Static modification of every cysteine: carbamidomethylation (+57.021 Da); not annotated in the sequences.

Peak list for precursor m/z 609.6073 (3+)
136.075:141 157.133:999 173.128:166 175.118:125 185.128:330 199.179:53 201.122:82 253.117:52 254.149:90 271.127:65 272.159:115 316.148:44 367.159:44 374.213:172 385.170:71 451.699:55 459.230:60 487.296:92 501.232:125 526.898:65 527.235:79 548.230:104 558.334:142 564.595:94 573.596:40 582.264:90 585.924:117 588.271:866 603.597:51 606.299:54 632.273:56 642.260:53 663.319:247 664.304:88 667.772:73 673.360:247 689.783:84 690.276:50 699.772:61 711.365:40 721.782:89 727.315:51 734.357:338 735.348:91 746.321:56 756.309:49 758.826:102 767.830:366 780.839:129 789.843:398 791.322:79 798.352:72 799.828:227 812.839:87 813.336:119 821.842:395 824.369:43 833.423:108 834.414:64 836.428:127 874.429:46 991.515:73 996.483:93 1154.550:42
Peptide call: ALSIDAGTYVAGFSNM[Oxidation]R + a potassium ion in place of a proton (+37.956 Da) (site open)
Est. probability: 40%
Other contenders: another sequence or form (confidence 60%)
Observed mass: 1825.800 Da
Annotation:
136.075 141 imm(Y)
157.133 999 a2
173.128 166 n/a
175.118 125 y1
185.128 330 b2
199.179 53 n/a
201.122 82 n/a
253.117 52 n/a
254.149 90 b3-H2O
271.127 65 n/a
272.159 115 b3
316.148 44 n/a
367.159 44 n/a
374.213 172 n/a
385.170 71 n/a
451.699 55 n/a
459.230 60 y4-CH4SO
487.296 92 n/a
501.232 125 n/a
526.898 65 n/a
527.235 79 n/a
548.230 104 y15+++
558.334 142 n/a
564.595 94 n/a
573.596 40 n/a
582.264 90 n/a
585.924 117 y16+++
588.271 866 precursor-CH4SO+++
603.597 51 precursor-H2O+++
606.299 54 y5-CH4SO
632.273 56 n/a
642.260 53 n/a
663.319 247 y6-CH4SO
664.304 88 n/a
667.772 73 n/a
673.360 247 n/a
689.783 84 n/a
690.276 50 n/a
699.772 61 n/a
711.365 40 n/a
721.782 89 y13++
727.315 51 y6
734.357 338 y7-CH4SO
735.348 91 n/a
746.321 56 n/a
756.309 49 n/a
758.826 102 n/a
767.830 366 n/a
780.839 129 n/a
789.843 398 y15-CH4SO++
791.322 79 n/a
798.352 72 y7
799.828 227 n/a
812.839 87 y15-H2O++
813.336 119 y15-NH3++
821.842 395 y15++
824.369 43 n/a
833.423 108 y8-CH4SO
834.414 64 n/a
836.428 127 n/a
874.429 46 n/a
991.515 73 n/a
996.483 93 y9-CH4SO
1154.550 42 y11-CH4SO

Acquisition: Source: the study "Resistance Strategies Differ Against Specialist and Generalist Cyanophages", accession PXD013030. The sample: organism: Synechococcus; treatment: cyanophage infection. Digestion of the proteins employed trypsin. The measurements used Q Exactive as the mass spectrometer and HCD for fragmentation.